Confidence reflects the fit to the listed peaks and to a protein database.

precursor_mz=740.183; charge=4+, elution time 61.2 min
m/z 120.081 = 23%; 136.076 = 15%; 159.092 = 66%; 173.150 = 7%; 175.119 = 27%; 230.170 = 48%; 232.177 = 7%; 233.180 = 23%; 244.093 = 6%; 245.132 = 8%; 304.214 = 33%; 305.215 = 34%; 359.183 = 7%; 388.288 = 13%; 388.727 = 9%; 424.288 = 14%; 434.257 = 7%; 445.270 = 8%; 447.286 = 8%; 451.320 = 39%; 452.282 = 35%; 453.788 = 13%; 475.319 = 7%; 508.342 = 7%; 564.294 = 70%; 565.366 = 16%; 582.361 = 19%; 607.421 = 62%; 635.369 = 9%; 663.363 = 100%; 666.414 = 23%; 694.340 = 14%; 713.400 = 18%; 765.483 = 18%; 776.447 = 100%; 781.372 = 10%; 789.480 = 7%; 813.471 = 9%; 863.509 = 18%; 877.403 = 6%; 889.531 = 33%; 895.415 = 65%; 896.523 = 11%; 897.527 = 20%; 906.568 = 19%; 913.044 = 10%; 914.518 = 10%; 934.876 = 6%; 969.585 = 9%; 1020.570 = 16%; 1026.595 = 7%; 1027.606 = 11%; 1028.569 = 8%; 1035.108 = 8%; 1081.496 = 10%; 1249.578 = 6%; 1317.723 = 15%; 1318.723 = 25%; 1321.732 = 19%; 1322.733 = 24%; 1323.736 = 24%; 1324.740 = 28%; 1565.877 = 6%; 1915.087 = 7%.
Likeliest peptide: (tmtpro)-GSDVIIMLVGNK(tmtpro)TDLADK(tmtpro)R
Chance of being right: 99%
Modifications: a TMTpro tag on the N-terminus, a TMTpro tag on K12 and a TMTpro tag on K18
Chemical formula: C111[13C]21H228N28[15N]6O38S
Monoisotopic mass: 2956.7201 Da
Explained intensity: 42%
Order not fixed by the main ion series: G1-D3, G10-D14, L15-D17
Assigned peaks:
y1: 175.119
y2^2: 304.214
whole tag: 305.215
y5-NH3^2: 445.270
y5^2: 453.788
b3: 564.294
y2: 607.421
a4: 635.369
b4: 663.363
b5: 776.447
y10^2: 863.509
b6: 889.531
y5: 906.568
y11^2: 913.044
y12^2: 969.585
b7: 1020.570
b14^2: 1026.595
y13^2: 1035.108

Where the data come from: Organism of origin: Homo sapiens. The protease here was trypsin. Precursors were fragmented using HCD; instrument: Orbitrap Exploris 480.